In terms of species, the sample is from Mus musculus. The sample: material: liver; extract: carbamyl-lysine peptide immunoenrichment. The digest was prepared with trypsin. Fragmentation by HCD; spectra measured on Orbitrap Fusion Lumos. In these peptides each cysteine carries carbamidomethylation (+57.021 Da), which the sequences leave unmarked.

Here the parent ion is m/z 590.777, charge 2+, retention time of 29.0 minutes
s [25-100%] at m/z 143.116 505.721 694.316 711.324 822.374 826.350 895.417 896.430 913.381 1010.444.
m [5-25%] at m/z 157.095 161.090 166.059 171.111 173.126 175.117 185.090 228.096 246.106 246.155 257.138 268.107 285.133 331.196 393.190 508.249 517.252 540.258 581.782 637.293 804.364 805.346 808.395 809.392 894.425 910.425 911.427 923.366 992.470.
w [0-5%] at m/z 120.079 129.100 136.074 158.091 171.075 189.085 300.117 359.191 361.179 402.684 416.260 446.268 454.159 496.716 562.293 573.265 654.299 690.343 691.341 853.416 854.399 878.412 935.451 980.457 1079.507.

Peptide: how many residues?
11 residues in total.

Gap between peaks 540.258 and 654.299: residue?
The peaks are 114.041 apart, matching asparagine (N) with residue mass 114.043.

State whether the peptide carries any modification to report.
No, none.

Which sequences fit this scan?
AVPSDGNFSMR
Confidence in the match: confident, 99%
Other possibilities: nothing close

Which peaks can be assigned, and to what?
immonium F at 120.079, a2 at 143.116, PS-CO internal at 157.095, y1-NH3 at 158.091, b2 at 171.111, y1 at 175.117, PS internal at 185.090, PSD internal at 300.117, y3 at 393.190, y9-H2O^2+ at 496.716, y9^2+ at 505.721, y4 at 540.258, y5 at 654.299, y6 at 711.324, y7 at 826.350, y8 at 913.381, y9 at 1010.444